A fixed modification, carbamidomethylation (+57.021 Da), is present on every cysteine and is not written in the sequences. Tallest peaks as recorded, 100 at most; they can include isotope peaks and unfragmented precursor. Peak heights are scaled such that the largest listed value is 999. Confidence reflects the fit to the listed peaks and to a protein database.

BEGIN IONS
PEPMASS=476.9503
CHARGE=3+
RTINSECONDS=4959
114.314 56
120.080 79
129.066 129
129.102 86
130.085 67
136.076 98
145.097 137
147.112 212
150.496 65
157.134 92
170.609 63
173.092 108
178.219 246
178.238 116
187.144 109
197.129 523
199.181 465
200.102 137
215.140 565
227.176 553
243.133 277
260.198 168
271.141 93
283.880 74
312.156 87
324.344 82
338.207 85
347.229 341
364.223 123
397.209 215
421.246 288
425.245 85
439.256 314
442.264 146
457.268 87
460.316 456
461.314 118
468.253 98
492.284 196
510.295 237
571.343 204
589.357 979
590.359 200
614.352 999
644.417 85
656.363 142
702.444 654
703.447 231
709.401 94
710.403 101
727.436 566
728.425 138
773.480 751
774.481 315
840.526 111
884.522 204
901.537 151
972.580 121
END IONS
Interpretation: EILTAQALELSLK
Conf.: secure, 99%
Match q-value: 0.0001 | Neutral mass: 1427.829 Da
Ions assigned: 129.102: y1-H2O | 130.085: y1-NH3 | 145.097: TA-CO internal | 147.112: y1 | 173.092: TA internal | 199.181: IL-CO internal | 200.102: AQ internal | 215.140: a2 | 227.176: IL internal | 243.133: b2 | 260.198: y2 | 271.141: AQA internal | 338.207: b3-H2O | 347.229: y3 | 439.256: b4-H2O | 442.264: y8-H2O++ | 457.268: b4 | 460.316: y4 | 510.295: b5-H2O | 571.343: y5-H2O | 589.357: y5 | 590.359: y5 M+1 | 656.363: b6 | 702.444: y6 | 703.447: y6 M+1 | 709.401: b7-H2O | 773.480: y7 | 774.481: y7 M+1 | 884.522: y8-NH3 | 901.537: y8 | 972.580: y9

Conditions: Protease for the digest: trypsin. The instrument in this experiment was Orbitrap Fusion Lumos; ions were fragmented by HCD.